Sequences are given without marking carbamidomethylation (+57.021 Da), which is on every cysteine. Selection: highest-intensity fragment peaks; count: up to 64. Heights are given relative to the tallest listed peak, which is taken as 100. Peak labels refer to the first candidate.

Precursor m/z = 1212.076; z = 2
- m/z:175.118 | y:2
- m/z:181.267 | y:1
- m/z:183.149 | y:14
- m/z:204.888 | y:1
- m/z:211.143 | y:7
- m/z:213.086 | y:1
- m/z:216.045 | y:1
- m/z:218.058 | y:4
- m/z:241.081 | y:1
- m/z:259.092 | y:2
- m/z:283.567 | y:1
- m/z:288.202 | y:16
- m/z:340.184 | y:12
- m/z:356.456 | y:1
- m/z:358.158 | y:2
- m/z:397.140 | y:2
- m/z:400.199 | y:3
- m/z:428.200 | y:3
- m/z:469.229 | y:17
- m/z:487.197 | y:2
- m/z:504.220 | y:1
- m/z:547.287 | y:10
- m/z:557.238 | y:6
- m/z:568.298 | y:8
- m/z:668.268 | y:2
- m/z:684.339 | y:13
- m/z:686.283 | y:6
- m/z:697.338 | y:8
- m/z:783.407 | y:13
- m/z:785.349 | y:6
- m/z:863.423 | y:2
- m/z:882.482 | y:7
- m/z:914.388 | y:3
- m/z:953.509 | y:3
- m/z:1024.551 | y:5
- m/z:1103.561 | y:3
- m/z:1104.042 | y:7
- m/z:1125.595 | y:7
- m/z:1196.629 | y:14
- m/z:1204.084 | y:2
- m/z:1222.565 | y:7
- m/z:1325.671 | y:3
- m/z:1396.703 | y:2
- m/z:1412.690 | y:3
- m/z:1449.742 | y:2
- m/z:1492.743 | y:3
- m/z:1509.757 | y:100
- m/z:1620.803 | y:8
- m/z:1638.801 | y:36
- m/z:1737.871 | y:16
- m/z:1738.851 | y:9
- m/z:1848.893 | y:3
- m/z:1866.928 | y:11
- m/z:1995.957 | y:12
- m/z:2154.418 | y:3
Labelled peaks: {"175.118": "y1", "183.149": "int(PI-CO)", "211.143": "int(PI)", "218.058": "b2", "241.081": "int(EE-H2O)", "259.092": "int(EE)", "288.202": "y2", "340.184": "int(PIE)", "358.158": "int(EEV)", "400.199": "a4", "428.200": "b4", "469.229": "int(PIEE)", "547.287": "y5", "557.238": "b5", "568.298": "int(PIEEV)", "668.268": "b6-H2O", "684.339": "y6", "686.283": "b6", "697.338": "int(PIEEVE)", "783.407": "y7", "785.349": "b7", "882.482": "y8", "914.388": "b8", "953.509": "y9", "1024.551": "y10", "1103.561": "y21^2+", "1125.595": "y11", "1196.629": "y12", "1325.671": "y13", "1412.690": "y14", "1492.743": "y15-NH3", "1509.757": "y15", "1620.803": "y16-H2O", "1638.801": "y16", "1737.871": "y17", "1848.893": "y18-H2O", "1866.928": "y18", "1995.957": "y19"}
Assignment: GCPIEEVEPSEATAAVVHGSDLR - high
Mods: only the fixed ones; Monoisotopic mass: 2422.1435 Da; Share of listed intensity explained: 89%; Bond coverage: 18 of 22; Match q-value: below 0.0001; Observed mass: 2422.137 Da; Residues whose order the peaks leave open: G1-C2, P3-I4, G19-D21

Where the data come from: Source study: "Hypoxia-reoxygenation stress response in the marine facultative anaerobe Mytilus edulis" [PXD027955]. The sample material stems from Mytilus edulis. Enzyme: trypsin. Acquired on Q Exactive.